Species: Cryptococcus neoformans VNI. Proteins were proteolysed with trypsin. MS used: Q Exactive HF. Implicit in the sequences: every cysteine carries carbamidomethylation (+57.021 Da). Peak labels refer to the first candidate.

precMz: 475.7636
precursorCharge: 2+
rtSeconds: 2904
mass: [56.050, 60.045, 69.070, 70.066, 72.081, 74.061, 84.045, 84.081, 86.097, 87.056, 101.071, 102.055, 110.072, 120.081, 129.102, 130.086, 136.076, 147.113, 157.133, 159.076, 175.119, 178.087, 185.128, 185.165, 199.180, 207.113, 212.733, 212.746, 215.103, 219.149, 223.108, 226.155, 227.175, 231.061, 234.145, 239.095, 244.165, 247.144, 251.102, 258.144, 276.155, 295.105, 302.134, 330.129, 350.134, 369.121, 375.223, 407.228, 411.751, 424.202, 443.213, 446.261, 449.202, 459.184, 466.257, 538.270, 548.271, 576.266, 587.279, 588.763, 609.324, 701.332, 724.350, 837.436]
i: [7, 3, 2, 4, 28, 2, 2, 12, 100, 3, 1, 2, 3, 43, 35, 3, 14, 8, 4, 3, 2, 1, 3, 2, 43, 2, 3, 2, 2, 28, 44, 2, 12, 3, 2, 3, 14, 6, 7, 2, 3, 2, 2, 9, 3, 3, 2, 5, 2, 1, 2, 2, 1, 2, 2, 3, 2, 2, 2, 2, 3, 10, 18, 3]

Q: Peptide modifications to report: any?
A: Nope.

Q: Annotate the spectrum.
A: y1 +K (147.113), y2 +E (276.155), y3 +V (375.223), y4 +A (446.261), y5 +Y (609.324), y6 +D (724.350), y7 +L (837.436), b2 +IL (227.175), y1-H2O (129.102), y1-NH3 (130.086), y2-H2O (258.144), a2 (199.180), int. DYA (350.134), int. DYAV (449.202), immonium V (72.081), immonium E-H2O (84.045), immonium K-NH3 (84.081), immonium L/I (86.097), immonium E (102.055), immonium Y (136.076)

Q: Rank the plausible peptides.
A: ILDYAVEK, confident, 99%

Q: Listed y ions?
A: y1, y2, y3, y4, y5, y6 and y7.